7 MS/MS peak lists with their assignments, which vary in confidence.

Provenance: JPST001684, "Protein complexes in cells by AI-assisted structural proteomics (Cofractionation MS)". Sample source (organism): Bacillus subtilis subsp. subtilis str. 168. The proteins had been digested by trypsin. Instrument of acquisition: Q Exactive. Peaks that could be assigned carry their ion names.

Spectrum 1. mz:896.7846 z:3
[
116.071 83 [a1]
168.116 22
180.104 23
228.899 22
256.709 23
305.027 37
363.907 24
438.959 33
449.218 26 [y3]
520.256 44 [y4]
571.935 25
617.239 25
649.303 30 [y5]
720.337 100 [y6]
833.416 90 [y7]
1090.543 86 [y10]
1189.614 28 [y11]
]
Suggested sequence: E[+14.0157]SIAQVAAISAADEEVGSLIAEAME[+14.0157]R (doubtful, 10%); ESIAQVAAISAADE[+14.0157]EVGSLIAEAME[+14.0157]R (doubtful, 10%); ESIAQVAAISAADEE[+14.0157]VGSLIAEAME[+14.0157]R (doubtful, 10%); ESIAQVAAISAAD[+14.0157]EEVGSLIAEAME[+14.0157]R (doubtful, 5%); something unlisted (leaning, 65%)

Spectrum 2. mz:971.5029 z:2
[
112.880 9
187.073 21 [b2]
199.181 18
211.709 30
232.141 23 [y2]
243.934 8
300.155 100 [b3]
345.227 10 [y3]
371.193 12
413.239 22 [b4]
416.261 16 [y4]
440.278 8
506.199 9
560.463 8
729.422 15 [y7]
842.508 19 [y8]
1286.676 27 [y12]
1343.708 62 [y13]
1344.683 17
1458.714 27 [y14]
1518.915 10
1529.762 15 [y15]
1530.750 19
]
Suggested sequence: GEILADGPSMELGE[+14.0157]LALGR (fairly confident, 85%); something unlisted (doubtful, 15%)
Bonds covered: 11 of 18; Order not fixed by the main ion series: G1-E2, P8-E11, G13-L15, G18-R19

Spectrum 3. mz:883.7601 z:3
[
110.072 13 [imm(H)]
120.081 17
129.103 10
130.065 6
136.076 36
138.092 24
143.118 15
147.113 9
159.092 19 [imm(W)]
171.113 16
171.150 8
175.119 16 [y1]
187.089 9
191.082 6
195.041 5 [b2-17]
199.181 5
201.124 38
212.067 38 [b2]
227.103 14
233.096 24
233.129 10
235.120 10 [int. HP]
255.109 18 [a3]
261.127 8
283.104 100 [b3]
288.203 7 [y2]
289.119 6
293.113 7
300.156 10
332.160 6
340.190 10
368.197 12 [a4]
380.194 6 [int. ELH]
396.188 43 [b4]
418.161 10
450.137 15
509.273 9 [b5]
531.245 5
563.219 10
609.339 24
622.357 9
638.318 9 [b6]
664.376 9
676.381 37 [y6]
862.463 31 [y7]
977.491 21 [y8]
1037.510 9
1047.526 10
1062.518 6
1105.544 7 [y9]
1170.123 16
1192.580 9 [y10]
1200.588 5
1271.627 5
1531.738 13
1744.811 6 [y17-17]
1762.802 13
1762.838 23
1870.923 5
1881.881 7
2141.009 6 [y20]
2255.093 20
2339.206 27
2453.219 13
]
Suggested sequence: N[-17.0265]NAILELHPGAGGTESQDWGSMLLR (doubtful, 35%); NN[-17.0265]AILELHPGAGGTESQDWGSMLLR (doubtful, 35%); something unlisted (doubtful, 30%)

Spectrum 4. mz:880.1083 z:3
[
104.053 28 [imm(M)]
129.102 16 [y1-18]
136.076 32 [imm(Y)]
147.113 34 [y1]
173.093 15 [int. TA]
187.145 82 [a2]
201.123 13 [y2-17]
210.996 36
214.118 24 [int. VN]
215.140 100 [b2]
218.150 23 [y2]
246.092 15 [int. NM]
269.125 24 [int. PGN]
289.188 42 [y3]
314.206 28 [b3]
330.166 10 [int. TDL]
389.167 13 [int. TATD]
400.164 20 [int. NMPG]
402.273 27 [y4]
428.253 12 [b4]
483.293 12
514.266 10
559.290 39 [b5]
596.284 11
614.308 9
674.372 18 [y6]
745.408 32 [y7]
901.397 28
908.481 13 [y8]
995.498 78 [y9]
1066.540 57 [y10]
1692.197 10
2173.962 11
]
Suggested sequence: TLVNMPGNMLTATDLASYAEE[+14.0157]LAAK (tentative, 45%); TLVNMPGNMLTATDLASYAE[+14.0157]ELAAK (tentative, 45%)

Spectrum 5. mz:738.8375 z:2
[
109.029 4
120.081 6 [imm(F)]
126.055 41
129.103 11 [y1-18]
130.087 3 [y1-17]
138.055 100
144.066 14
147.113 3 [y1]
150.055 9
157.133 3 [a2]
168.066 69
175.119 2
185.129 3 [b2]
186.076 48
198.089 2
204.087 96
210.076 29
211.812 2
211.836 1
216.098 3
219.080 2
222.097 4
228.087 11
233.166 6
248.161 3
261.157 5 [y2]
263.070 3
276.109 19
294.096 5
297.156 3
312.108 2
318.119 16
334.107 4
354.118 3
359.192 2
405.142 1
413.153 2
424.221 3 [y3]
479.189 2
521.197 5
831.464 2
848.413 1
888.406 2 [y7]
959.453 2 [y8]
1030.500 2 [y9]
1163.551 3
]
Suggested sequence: LAM[+15.9949]DAASSE[+14.0157]FYNK (doubtful, 35%); something unlisted (leaning, 65%)

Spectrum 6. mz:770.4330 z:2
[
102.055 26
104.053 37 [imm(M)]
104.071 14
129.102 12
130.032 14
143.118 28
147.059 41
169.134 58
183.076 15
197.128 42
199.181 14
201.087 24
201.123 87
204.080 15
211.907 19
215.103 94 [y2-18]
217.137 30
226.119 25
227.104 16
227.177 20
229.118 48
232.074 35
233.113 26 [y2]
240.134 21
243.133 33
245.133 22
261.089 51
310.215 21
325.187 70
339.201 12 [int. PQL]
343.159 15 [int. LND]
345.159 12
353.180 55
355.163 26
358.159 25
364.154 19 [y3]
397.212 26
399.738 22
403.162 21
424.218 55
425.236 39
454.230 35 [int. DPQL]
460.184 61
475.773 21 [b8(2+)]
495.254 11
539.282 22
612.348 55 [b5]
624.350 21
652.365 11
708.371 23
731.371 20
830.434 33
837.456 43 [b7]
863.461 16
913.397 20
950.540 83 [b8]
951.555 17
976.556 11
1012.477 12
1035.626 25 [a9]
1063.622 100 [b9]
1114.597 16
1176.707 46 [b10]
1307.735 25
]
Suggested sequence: RLLNDPQLILME[+14.0157]A (fairly confident, 85%); something unlisted (doubtful, 15%)
Bonds covered: 6 of 12; Order not fixed by the main ion series: R1-D5, P6-Q7, E12-A13

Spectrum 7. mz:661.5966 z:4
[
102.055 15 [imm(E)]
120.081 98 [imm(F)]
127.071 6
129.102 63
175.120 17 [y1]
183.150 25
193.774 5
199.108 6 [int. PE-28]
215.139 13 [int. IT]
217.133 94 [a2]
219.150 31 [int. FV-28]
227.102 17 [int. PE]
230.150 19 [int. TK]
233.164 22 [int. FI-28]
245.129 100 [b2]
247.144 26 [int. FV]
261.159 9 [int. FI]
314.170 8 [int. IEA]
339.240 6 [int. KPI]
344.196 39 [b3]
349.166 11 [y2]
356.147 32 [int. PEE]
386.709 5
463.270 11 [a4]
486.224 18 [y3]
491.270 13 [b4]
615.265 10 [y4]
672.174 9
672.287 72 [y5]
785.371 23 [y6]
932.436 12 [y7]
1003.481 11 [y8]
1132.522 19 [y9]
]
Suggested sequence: PFVFITKPIPEEIEAFIGEHC[+71.0371]R (fairly confident, 90%)